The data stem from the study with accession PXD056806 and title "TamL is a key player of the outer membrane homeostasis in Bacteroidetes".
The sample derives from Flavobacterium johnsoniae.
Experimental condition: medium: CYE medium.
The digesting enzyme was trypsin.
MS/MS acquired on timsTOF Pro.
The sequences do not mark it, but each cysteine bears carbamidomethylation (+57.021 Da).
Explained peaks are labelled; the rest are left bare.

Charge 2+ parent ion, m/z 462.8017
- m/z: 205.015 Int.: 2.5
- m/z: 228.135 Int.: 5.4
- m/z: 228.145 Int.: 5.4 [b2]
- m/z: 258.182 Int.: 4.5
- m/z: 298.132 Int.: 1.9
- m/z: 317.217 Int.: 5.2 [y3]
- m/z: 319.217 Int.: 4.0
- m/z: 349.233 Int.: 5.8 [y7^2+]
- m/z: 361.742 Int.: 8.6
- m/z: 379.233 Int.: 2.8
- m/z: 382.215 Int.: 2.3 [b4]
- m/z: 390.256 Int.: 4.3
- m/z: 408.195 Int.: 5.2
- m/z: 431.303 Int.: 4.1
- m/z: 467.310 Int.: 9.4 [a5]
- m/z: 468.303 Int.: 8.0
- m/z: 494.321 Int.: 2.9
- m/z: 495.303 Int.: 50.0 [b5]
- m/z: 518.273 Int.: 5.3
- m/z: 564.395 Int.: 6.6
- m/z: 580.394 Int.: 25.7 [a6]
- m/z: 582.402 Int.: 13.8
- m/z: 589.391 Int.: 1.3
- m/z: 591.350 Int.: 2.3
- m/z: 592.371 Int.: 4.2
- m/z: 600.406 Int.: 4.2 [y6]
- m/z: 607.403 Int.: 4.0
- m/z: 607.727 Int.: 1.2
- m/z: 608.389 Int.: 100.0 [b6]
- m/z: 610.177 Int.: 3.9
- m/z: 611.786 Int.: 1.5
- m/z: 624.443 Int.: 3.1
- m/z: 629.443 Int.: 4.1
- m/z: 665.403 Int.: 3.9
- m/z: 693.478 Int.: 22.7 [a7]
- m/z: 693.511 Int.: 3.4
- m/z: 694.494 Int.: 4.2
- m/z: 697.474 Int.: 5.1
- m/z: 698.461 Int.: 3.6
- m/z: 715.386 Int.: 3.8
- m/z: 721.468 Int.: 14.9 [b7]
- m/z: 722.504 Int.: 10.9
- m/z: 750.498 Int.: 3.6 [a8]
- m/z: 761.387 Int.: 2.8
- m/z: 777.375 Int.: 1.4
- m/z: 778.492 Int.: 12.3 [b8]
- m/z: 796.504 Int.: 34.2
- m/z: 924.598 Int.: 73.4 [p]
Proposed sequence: ARPGIIIGK, probability 99%
Mods: none
Formula: C42H77N13O10
Precursor mass error: -3.0 ppm
Backbone bonds with an ion: 7 of 8
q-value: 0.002
Source protein: Small ribosomal subunit protein uS3 (rpsC, A5FMZ4)
Specificity: one end was not made by the enzyme